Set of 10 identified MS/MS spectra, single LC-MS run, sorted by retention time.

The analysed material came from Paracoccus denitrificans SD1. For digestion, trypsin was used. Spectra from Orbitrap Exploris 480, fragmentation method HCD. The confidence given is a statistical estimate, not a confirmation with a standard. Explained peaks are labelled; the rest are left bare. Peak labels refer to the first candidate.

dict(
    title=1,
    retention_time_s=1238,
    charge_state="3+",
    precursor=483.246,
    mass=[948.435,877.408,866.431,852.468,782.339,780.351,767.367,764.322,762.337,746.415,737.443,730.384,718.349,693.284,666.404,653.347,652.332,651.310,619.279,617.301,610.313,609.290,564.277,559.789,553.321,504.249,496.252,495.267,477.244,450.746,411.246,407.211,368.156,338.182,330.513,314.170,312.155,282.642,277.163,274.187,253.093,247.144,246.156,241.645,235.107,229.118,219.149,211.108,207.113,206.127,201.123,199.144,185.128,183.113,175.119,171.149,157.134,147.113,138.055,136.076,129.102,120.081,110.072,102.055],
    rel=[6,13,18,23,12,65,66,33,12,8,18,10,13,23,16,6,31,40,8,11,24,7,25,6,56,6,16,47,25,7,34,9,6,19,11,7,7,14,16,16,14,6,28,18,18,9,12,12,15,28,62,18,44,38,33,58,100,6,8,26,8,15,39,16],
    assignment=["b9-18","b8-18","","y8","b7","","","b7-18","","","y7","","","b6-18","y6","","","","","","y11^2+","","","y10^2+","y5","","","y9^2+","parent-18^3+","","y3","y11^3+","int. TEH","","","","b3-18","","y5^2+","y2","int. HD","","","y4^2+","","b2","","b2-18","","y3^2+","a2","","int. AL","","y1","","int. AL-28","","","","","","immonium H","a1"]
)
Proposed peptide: EVTEHDALAAHVR
Confidence: secure
Mods: none; Intensity explained: 54%; Bonds covered: 11 of 12; Residues the ladder does not order: E1-V2

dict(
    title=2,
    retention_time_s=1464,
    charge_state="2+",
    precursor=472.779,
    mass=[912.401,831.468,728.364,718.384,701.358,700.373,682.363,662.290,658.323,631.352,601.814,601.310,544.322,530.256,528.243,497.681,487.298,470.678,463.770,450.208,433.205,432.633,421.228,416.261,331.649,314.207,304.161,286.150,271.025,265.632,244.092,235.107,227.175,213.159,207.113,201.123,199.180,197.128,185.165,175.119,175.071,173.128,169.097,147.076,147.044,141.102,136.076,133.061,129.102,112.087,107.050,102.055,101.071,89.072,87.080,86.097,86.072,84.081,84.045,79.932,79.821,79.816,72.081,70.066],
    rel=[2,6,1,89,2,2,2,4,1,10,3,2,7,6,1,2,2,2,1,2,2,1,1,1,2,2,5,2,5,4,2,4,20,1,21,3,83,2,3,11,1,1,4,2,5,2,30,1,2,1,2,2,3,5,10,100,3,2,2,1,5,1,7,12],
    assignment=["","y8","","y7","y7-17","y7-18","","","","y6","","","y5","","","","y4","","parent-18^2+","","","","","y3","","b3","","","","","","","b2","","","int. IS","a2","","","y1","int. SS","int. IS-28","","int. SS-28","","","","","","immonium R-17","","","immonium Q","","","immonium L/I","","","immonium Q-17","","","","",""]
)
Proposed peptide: LISSGAQLR
Confidence: secure
Mods: none; Intensity explained: 66%; Bonds covered: 7 of 8; Residues the ladder does not order: Q7-L8

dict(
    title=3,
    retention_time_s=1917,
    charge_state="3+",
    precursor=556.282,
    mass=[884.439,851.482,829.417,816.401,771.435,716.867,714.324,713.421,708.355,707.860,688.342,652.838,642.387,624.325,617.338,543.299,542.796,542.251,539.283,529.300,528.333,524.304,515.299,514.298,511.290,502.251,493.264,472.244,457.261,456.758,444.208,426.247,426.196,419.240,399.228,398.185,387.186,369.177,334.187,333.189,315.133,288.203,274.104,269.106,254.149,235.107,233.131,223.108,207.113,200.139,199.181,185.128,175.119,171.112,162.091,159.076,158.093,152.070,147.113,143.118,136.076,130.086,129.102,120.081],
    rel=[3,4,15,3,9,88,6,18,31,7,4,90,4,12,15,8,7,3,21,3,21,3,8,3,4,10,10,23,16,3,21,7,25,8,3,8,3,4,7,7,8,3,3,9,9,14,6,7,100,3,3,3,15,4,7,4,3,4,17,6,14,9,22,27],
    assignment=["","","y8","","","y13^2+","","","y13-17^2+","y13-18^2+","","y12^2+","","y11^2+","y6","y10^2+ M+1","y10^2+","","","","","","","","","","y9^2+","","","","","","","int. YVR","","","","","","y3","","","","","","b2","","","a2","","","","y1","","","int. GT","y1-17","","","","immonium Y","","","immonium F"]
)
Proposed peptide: SFQGYVRPDGQVGTR
Confidence: secure
Mods: none; Intensity explained: 56%; Bonds covered: 9 of 14; Residues the ladder does not order: S1-F2, P8-D9, G10-V12, G13-T14

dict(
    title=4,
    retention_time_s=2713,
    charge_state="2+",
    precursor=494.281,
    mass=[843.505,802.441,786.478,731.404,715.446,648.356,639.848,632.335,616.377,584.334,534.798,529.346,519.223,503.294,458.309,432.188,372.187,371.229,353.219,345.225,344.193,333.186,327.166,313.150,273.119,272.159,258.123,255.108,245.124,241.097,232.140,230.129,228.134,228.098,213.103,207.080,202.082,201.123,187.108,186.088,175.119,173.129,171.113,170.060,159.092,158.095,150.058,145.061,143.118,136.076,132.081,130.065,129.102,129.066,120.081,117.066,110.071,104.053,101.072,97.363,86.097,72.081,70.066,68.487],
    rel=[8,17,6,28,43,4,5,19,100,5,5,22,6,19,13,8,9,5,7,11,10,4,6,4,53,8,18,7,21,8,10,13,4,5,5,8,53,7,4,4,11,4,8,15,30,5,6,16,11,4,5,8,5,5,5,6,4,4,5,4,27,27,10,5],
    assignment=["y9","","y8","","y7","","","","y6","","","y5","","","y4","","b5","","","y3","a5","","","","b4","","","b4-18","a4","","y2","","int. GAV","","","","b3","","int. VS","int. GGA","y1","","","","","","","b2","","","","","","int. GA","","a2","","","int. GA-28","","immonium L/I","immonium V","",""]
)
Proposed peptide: SGGAVSAILGR
Confidence: secure
Mods: none; Intensity explained: 58%; Bonds covered: 9 of 10; Residues the ladder does not order: S1-G2
Likely also present: AVTVVSPGAGM/2 at m/z 494.76, with y1 150.06, b2 171.11, y2 207.08, b3 272.16, b4 371.23, y5 432.19, y6 519.22

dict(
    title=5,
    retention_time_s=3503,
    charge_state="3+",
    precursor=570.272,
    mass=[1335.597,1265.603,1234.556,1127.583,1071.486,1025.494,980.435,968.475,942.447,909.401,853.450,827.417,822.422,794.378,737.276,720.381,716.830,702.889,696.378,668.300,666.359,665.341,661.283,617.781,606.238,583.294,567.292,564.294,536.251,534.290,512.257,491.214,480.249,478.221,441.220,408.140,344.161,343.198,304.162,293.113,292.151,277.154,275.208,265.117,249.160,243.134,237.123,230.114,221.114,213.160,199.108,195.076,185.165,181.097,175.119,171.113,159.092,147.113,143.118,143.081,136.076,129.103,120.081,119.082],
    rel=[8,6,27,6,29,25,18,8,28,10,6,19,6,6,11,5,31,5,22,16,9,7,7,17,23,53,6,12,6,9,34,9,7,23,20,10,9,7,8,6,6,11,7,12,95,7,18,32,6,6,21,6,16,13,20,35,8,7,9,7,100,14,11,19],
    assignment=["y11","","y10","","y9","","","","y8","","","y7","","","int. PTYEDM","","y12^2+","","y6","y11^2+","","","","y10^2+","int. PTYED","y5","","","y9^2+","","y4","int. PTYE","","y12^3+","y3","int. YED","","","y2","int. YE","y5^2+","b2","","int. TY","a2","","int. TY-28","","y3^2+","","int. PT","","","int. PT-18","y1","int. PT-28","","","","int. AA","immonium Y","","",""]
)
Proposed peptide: YIPTYEDMLAAHER
Confidence: secure
Mods: none; Intensity explained: 70%; Bonds covered: 12 of 13; Residues the ladder does not order: Y1-I2
Likely also present: TQLVATLADEMGSDKK/3 at m/z 569.63, with y1 147.11, b2 230.11, y2 275.21, b3 343.20, y5 534.29, y8 909.40, y9 980.44, y12 1265.60

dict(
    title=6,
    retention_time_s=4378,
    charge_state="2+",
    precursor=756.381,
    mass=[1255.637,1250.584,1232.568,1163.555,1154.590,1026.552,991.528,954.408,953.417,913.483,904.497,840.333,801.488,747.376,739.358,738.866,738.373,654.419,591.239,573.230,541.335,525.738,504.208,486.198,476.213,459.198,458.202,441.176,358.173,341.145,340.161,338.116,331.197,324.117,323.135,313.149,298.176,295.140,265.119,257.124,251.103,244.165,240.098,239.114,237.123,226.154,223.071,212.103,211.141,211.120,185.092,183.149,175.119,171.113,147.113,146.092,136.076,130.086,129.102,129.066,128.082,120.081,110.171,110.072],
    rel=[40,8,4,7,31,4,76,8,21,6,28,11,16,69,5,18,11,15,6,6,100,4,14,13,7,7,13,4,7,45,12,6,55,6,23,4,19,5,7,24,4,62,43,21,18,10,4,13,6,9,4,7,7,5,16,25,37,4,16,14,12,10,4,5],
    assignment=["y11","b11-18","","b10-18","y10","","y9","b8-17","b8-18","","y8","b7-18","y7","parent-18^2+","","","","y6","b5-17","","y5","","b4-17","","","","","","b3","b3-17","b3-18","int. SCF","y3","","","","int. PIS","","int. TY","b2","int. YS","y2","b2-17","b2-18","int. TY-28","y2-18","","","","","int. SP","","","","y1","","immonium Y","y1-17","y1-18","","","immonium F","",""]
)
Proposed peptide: QQTYSCFLPISPK
Confidence: probable

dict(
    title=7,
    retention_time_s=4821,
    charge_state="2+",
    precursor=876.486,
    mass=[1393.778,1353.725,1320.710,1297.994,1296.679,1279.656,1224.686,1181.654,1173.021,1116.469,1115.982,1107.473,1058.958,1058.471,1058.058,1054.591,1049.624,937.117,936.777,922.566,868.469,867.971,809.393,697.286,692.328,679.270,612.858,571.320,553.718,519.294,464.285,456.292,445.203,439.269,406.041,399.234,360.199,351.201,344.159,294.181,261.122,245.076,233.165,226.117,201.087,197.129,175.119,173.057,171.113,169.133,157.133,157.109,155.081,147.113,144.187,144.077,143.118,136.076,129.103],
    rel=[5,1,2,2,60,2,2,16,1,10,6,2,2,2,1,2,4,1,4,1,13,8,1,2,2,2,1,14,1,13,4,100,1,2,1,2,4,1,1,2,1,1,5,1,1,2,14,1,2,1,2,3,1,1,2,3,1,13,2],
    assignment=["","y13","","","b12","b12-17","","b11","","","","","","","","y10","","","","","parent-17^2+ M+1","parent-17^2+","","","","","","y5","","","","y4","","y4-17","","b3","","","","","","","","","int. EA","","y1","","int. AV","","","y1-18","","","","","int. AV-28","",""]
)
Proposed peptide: RLEAVELAIADDPLAR
Confidence: probable
Mods: none; Intensity explained: 68%; Bonds covered: 5 of 15; Residues the ladder does not order: R1-E3, A4-E6, L7-D11, P13-A15

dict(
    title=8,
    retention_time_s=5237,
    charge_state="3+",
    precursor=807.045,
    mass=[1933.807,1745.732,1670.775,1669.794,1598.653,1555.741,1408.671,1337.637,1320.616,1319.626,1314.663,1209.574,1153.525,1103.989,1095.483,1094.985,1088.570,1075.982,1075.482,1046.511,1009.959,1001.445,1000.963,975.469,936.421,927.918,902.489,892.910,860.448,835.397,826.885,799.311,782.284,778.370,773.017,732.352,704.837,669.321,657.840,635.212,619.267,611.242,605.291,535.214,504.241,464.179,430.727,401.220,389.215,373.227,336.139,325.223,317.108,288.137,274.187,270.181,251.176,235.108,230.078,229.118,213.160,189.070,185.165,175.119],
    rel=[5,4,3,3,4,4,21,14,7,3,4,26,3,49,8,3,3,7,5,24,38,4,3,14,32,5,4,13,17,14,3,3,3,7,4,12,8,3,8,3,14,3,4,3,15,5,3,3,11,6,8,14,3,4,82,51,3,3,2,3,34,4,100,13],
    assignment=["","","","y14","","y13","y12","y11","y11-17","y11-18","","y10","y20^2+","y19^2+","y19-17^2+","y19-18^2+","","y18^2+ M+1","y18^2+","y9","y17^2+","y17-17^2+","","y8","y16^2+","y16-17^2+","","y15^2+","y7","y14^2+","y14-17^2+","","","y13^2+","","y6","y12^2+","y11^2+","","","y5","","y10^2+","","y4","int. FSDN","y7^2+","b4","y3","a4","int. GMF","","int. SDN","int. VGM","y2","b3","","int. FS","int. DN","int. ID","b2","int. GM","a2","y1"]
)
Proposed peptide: LVGMFSDNFAQYADKIDDDVR
Confidence: secure
Mods: none; Intensity explained: 91%; Bonds covered: 20 of 20; Residues the ladder does not order: none

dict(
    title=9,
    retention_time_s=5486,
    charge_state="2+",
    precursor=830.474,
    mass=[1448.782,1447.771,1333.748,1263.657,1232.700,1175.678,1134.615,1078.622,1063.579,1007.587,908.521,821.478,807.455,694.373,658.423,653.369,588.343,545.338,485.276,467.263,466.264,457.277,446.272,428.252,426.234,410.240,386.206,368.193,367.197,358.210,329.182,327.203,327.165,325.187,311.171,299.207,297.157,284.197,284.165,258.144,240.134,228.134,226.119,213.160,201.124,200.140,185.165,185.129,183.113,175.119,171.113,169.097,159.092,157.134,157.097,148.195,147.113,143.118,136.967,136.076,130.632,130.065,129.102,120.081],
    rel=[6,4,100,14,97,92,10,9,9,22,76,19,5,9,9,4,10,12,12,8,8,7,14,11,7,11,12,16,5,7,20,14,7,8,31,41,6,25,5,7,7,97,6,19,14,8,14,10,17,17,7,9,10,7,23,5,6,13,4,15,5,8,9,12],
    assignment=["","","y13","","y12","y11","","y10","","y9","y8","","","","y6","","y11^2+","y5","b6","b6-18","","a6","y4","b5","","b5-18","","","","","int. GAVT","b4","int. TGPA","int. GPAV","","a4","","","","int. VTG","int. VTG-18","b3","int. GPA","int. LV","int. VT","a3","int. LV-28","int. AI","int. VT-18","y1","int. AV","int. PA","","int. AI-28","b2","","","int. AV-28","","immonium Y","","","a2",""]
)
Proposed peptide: VGAVTGPAVSYLVSAIR
Confidence: secure
Mods: none; Intensity explained: 78%; Bonds covered: 12 of 16; Residues the ladder does not order: V1-G2, S10-Y11, S14-I16

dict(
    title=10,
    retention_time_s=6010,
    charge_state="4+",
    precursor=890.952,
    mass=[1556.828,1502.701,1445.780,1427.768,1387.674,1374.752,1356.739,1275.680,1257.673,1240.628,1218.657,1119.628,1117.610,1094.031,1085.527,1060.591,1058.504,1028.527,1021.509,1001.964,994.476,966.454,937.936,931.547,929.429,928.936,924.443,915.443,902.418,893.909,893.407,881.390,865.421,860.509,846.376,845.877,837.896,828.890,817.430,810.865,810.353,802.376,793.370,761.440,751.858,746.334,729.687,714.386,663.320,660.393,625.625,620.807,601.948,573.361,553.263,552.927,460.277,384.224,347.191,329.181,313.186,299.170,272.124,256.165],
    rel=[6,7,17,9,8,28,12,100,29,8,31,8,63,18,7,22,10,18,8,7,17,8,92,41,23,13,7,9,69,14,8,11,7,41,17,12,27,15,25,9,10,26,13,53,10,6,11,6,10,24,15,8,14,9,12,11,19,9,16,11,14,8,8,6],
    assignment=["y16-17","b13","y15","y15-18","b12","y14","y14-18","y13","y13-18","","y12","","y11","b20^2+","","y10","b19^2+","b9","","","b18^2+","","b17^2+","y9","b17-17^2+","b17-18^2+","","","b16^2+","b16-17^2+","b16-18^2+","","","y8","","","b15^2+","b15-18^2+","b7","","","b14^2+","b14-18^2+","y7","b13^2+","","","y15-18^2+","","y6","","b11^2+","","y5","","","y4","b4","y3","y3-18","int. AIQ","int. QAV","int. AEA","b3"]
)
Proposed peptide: LAAQNYRPNPDFDTAEAIQAVGTGEAVTSLLEAK
Confidence: secure
Mods: none; Intensity explained: 83%; Bonds covered: 25 of 33; Residues the ladder does not order: L1-A3, N5-R7, P8-N9, P10-D11, E32-K34